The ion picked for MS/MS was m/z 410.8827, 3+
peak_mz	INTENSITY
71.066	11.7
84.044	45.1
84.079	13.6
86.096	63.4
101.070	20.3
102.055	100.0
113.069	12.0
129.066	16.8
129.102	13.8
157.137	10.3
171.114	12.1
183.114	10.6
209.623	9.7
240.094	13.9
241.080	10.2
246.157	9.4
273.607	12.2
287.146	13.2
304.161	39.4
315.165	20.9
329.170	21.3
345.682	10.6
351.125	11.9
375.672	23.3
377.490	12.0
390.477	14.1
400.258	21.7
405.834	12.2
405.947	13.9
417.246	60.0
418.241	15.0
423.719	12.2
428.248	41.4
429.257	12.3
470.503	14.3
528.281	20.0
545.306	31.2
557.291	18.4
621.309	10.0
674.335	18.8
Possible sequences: {"KADIEQ[+0.9840]QIER": "very likely"}
Mods: deamidation on Q6 | Formula: C51H87N15O20 | Taxon: Haloferax mediterranei
Peak annotations:
| m/z | ion |
|---|---|
| 102.055 | E immonium |
| 86.096 | L/I immonium |
| 417.246 | y(3) |
| 84.044 | E-H2O immonium |
| 428.248 | b(4) |
| 304.161 | y(2) |
| 545.306 | y(4) |
| 315.165 | b(3) |
| 101.070 | Q immonium |
| 528.281 | y(4)-NH3 |
| 674.335 | y(5) |
| 557.291 | b(5) |
| 84.079 | K-NH3 immonium |
| 183.114 | b(2)-NH3 |

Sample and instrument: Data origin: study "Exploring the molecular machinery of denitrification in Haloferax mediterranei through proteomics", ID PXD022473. Taxonomy: Haloferax mediterranei ATCC 33500. Experimental condition: strain: R-4 (ATCC 33500); material: membrane fraction (detergent micelles); genotype: wild type; treatment: anaerobic with 50 mM nitrate (denitrifying); time: 6 days anaerobic incubation; medium: 20% salt water with 0.5% yeast extract; extract: Triton X-100 solubilised membrane proteins; method: reversed-phase peptide LC, positive ESI QTOF, Auto MS/MS. The enzyme used for digestion was trypsin. Fragmented using CID.